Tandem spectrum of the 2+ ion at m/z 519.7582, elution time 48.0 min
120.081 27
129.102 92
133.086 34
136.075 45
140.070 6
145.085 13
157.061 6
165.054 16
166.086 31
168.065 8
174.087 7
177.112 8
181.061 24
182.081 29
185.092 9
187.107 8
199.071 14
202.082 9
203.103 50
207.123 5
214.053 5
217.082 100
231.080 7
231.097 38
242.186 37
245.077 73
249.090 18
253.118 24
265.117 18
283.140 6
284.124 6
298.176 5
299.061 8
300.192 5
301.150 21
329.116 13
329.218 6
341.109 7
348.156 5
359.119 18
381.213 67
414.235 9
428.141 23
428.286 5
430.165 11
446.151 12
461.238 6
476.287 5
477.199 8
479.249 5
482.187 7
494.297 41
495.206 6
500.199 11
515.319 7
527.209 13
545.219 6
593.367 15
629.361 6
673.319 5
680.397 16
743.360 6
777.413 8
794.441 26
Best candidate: DENSVIKSF (near certain, 99%)
Formula: C45H71N11O17
Calculated mass: 1037.5029 Da
Intensity explained: 53%
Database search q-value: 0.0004
Source protein: Nucleolar protein 11 (NOL11, Q9H8H0)
Protein positions: 199-207
Organism: Homo sapiens
Neutral mass: 1037.502 Da
Stretches of unproven order: D1-E2
Fragment annotation: 120.081 (imm F) | 166.086 (y(1)) | 174.087 (NS-CO internal) | 187.107 (SV internal) | 202.082 (NS internal) | 217.082 (a(2)) | 242.186 (IK internal) | 245.077 (b(2)) | 253.118 (y(2)) | 283.140 (NSV-H2O internal) | 300.192 (SVI internal) | 301.150 (NSV internal) | 329.218 (IKS internal) | 341.109 (b(3)-H2O) | 359.119 (b(3)) | 381.213 (y(3)) | 414.235 (NSVI internal) | 428.141 (b(4)-H2O) | 428.286 (SVIK internal) | 446.151 (b(4)) | 476.287 (y(4)-H2O) | 494.297 (y(4)) | 527.209 (b(5)-H2O) | 545.219 (b(5)) | 593.367 (y(5)) | 680.397 (y(6)) | 777.413 (y(7)-NH3) | 794.441 (y(7))

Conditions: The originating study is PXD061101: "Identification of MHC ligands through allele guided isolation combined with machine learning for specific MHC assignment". The sample analysed here came from Homo sapiens. Sample details: strain: LP-1; material: cell line MHC class I immunopeptides; extract: 20% acetonitrile C18 elution. No enzymatic digestion preceded the measurement of these peptides. Acquired on Q Exactive with HCD.